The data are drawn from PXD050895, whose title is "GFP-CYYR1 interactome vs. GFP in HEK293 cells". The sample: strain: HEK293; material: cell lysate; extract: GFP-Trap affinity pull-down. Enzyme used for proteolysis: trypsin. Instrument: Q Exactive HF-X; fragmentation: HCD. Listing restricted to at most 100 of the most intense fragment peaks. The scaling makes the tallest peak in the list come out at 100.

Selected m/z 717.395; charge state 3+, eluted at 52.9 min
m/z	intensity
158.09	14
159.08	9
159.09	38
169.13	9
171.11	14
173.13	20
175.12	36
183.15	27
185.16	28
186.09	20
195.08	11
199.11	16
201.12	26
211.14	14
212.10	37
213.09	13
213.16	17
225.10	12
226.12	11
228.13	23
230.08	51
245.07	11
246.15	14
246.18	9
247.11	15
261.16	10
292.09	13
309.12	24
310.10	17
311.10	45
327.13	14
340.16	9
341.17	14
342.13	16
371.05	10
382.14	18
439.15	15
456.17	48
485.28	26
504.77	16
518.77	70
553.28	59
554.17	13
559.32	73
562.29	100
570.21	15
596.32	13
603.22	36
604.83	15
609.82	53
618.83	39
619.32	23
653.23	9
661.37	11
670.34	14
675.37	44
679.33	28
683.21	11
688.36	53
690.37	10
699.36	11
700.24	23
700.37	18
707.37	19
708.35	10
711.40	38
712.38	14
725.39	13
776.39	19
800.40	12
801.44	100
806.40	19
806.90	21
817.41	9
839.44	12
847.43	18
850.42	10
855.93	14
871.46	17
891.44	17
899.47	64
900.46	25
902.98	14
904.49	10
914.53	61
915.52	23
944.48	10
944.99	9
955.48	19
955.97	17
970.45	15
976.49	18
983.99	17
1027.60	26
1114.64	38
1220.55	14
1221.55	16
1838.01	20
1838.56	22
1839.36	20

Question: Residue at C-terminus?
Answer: That is arginine (R).

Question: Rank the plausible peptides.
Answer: MLVRENGVHSLIIEPVTSR (99%)

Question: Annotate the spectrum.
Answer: 175.12 is y1, 559.32 is y5, 688.36 is y6, 801.44 is y7, 914.53 is y8, 1027.60 is y9, 1114.64 is y10, 800.40 is b7, 899.47 is b8, 518.77 is b9++, 562.29 is b10++, 618.83 is b11++, 675.37 is b12++, 158.09 is y1-NH3, 670.34 is y6-H2O, 553.28 is b10-H2O++, 609.82 is b11-H2O++, 711.40 is p-H2O+++

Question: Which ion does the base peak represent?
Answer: m/z: 801.44 | Ion: y7 | Description: the last 7 residues (IEPVTSR), charge 1+

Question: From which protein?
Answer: Palladin (PALLD, Q8WX93), residues 1183 to 1201.

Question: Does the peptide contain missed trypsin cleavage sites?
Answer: 1, C-terminal to R4.